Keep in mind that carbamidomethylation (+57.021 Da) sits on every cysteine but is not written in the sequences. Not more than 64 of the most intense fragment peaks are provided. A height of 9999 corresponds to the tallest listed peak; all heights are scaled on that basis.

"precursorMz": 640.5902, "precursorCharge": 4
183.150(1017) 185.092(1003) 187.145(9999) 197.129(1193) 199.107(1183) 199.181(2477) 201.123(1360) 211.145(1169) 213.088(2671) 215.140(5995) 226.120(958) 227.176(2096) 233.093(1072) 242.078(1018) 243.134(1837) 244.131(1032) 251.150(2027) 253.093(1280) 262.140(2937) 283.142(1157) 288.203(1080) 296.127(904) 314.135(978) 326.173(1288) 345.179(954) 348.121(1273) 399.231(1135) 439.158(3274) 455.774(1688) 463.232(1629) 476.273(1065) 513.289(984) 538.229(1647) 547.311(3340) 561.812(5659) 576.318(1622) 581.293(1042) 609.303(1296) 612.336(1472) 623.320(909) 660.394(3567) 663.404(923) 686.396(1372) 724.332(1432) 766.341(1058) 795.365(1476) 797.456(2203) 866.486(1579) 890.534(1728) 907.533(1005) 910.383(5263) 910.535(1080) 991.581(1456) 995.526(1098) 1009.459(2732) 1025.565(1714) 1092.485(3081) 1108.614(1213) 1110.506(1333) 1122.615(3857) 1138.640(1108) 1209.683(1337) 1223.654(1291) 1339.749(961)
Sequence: GSDIVHDADVTILTPDLHIATLDK, firm, 99%
Modifications: none
Chemical formula: C112H183N29O39
Share of listed intensity explained: 76%
Bonds covered: 15 of 23
Measured neutral mass: 2558.332 Da
Interpreted peaks: 262.14 is y2, 476.27 is y4, 547.31 is y5, 660.39 is y6, 797.46 is y7, 399.23 is y7++, 910.54 is y8, 455.77 is y8++, 1025.57 is y9, 513.29 is y9++, 1122.62 is y10, 561.81 is y10++, 1223.65 is y11, 612.34 is y11++, 609.30 is b6, 724.33 is b7, 795.37 is b8, 910.38 is b9, 1009.46 is b10, 1110.51 is b11, 244.13 is y2-H2O, 242.08 is b3-H2O, 1092.49 is b11-H2O, 185.09 is PD-CO internal, 187.15 is TI-CO internal, 197.13 is TI-H2O internal, 199.11 is TP internal, 199.18 is IL-CO internal, 201.12 is VT internal, 213.09 is PD internal, 215.14 is TI internal, 227.18 is IL internal, 251.15 is LH internal, 253.09 is HD internal, 296.13 is TPD-H2O internal, 314.14 is TPD internal, 326.17 is PDL internal, 439.16 is HDAD internal, 463.23 is PDLH internal, 576.32 is PDLHI internal

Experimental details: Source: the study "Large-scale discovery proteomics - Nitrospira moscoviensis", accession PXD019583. Biological source: Nitrospira moscoviensis. Enzymatic digestion was performed using trypsin. The measurements were made on Q Exactive.